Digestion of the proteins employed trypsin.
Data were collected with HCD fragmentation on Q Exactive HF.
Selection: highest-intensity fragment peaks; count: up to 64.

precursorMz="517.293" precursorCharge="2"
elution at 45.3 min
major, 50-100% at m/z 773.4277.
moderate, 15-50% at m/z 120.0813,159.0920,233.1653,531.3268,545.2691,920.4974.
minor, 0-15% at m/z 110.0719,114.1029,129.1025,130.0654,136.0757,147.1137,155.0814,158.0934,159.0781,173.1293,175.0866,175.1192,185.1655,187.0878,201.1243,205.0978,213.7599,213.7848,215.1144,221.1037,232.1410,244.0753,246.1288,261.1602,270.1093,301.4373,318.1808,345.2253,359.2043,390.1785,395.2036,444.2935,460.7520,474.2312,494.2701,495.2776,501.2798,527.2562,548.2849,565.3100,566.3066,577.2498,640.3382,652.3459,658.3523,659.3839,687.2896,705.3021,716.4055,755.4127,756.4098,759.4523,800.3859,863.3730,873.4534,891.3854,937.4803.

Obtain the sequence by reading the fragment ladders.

Precursor m/z 517.293 at 2+ works out to 1032.571 Da neutral mass.

Here is the y series, read from the C-terminus and starting from water plus a proton (19.018):
y1 175.1192: +156.1014 = R
y2 232.1410: +57.0218 = G
y3 345.2253: +113.0843 = L/I
y4 444.2935: +99.0682 = V
y5 531.3268: +87.0333 = S
y6 659.3839: +128.0571 = Q
y7 716.4055: +57.0216 = G
y8 773.4277: +57.0222 = G
y9 920.4974: +147.0697 = F
From: last y ion; to: whole peptide (MH+); difference: 113.08 = L/I

b series, N-terminal residue first, counted from a proton (1.007):
b2 261.1602: +260.1529 = a gap that may be F + L/I (this step gives no order)
b3 318.1808: +57.0206 = G

The match is LFGGQSVLGR (calculated mass 1032.572 Da). The mass differences alone cannot distinguish L from I.

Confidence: 99%
Matched peaks:
175.12  y1
232.14  y2
345.23  y3
444.29  y4
531.33  y5
659.38  y6
716.41  y7
773.43  y8
920.50  y9
460.75  y9++
261.16  b2
318.18  b3
158.09  y1-NH3
215.11  y2-NH3
755.41  y8-H2O
233.17  a2
205.10  int FG
390.18  int FGGQ
120.08  imm(F)